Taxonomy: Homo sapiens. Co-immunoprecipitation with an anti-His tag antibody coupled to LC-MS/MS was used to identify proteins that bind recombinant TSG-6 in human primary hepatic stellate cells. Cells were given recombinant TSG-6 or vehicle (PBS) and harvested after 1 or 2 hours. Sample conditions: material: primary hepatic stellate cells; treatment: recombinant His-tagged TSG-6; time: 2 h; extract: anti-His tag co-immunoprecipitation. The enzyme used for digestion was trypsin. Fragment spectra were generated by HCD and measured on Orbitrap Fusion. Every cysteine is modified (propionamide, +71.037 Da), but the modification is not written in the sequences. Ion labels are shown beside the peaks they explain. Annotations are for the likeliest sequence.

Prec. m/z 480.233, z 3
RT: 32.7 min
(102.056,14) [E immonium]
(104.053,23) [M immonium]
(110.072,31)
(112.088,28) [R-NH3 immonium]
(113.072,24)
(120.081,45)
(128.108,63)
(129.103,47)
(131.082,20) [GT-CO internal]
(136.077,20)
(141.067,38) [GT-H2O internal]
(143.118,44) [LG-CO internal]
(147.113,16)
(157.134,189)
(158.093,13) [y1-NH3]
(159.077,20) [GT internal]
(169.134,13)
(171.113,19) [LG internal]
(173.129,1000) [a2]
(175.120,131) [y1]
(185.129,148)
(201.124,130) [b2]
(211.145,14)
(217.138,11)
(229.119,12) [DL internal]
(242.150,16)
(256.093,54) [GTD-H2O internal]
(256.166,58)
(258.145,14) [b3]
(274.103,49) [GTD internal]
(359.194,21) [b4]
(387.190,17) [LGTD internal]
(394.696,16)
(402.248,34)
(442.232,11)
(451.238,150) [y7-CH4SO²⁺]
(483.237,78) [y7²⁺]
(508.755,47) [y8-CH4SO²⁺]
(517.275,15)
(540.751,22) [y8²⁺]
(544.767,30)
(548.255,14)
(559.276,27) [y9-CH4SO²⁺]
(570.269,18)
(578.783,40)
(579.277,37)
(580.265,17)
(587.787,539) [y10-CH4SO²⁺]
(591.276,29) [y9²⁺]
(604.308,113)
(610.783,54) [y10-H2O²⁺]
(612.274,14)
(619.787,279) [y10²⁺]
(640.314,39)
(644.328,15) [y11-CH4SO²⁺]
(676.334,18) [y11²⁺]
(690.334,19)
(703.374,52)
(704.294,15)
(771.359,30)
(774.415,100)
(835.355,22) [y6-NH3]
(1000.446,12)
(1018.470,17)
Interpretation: SLGTDLM[+15.9949]NEMRR [0.70]; or SLGTDLMNEM[+15.9949]RR [0.25]
Localization is not certain.